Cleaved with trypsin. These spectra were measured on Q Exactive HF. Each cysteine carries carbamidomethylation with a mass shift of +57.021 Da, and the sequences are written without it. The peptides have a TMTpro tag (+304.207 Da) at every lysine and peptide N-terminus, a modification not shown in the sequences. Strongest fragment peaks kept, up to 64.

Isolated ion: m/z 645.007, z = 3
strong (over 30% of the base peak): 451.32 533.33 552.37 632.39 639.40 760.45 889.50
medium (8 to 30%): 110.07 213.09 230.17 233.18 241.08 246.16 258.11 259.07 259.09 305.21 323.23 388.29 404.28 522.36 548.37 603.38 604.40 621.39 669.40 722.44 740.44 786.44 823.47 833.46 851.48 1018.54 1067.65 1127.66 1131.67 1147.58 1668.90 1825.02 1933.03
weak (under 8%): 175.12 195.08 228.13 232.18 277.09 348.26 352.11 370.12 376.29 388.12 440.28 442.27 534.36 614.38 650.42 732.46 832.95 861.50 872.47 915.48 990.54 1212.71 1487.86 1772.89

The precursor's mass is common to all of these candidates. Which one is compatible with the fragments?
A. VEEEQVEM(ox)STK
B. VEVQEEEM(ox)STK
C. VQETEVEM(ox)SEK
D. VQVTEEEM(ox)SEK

B fits best.

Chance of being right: 0.99
Annotated peaks: 228.13 internal VQ; 241.08 internal EE-H2O; 258.11 internal QE; 259.07 internal EM(ox)-H2O; 259.09 internal EE; 277.09 internal EM(ox); 305.21 intact tag; 376.29 a_1+; 404.28 b_1+; 451.32 y_1+; 533.33 b_2+; 534.36 y_2-H2O+; 552.37 y_2+; 604.40 a_3+; 614.38 b_3-H2O+; 621.39 y_3-H2O+; 632.39 b_3+; 639.40 y_3+; 722.44 y_4-CH4SO+; 732.46 a_4+; 760.45 b_4+; 786.44 y_4+; 851.48 y_5-CH4SO+; 861.50 a_5+; 872.47 b_5-NH3+; 889.50 b_5+; 915.48 y_5+; 990.54 a_6+; 1018.54 b_6+; 1147.58 b_7+